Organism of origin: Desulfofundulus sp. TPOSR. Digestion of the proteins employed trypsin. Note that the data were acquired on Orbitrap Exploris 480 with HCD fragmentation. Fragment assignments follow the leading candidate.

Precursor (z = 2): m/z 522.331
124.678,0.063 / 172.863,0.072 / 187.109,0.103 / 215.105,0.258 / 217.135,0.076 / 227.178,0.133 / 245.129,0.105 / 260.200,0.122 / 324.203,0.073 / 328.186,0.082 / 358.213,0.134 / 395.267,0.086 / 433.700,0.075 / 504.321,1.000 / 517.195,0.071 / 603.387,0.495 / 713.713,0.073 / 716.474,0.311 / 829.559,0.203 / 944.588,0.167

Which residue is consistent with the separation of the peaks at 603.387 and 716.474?
Delta = 113.087; match: leucine or isoleucine (L/I) (residue mass 113.084).

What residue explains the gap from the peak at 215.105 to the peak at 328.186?
Between the peaks lies a gap of 113.081, matching leucine or isoleucine (L/I), for which the residue mass is 113.084.

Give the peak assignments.
260.200 = y2 +LK | 504.321 = y4 +PF | 603.387 = y5 +V | 716.474 = y6 +L | 829.559 = y7 +L | 944.588 = y8 +D | 215.105 = b2 +VD | 328.186 = b3 +L | 187.109 = a2 | 217.135 = internal PF-CO | 227.178 = internal LL | 245.129 = internal PF | 358.213 = internal PFL

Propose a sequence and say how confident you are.
VDLLVPFLK
Confidence in the match: 99%
Other candidates: none in contention

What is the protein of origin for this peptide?
ATP synthase subunit beta (atpD, A0A6N7IV67, Desulfofundulus thermobenzoicus), residues 135 to 143; number of other genes with the same peptide: 1.

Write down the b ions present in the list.
b2 and b3.

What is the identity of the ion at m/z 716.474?
m/z 716.474, ion y6, the last 6 residues (LVPFLK), charge 1+.